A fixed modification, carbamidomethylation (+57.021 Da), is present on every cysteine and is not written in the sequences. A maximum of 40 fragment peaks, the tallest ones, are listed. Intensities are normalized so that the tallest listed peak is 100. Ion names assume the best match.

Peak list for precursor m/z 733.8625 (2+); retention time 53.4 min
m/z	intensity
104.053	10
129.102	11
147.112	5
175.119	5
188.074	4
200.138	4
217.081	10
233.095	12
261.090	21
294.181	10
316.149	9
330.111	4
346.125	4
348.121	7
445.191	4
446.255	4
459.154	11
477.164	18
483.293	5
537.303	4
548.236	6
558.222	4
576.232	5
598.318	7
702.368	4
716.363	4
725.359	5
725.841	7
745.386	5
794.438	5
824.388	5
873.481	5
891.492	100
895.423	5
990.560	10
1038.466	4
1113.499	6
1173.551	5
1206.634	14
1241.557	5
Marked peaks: 147.112 is y1, 294.181 is y2, 537.303 is y4, 794.438 is y7, 891.492 is y8, 990.560 is y9, 1206.634 is y11, 261.090 is b2, 348.121 is b3, 477.164 is b4, 576.232 is b5, 1173.551 is b11, 129.102 is y1-H2O, 873.481 is y8-H2O, 330.111 is b3-H2O, 459.154 is b4-H2O, 558.222 is b5-H2O, 233.095 is a2, 548.236 is a5, 217.081 is int. ES, 316.149 is int. SEV, 346.125 is int. ESE, 445.191 is int. ESEV, 483.293 is int. PGSIK, 598.318 is int. PGSIKD, 104.053 is immonium M
Best hit: MESEVPGSIKDFK
Probability: 0.99
Mods: none
Theoretical neutral mass: 1465.7123 Da
Error: -1.2 ppm
Matched intensity: 82%
Bond coverage: 8 of 12
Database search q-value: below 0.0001
Apparently also in the isolation window: QVQSMAYSLDNGR, 2+, precursor 734.84. Ions: 175.119 is y1, 824.388 is y7, 895.423 is y8, 1113.499 is y10, 1241.557 is y11

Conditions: The protease used was trypsin. Setup: Orbitrap Exploris 480, HCD.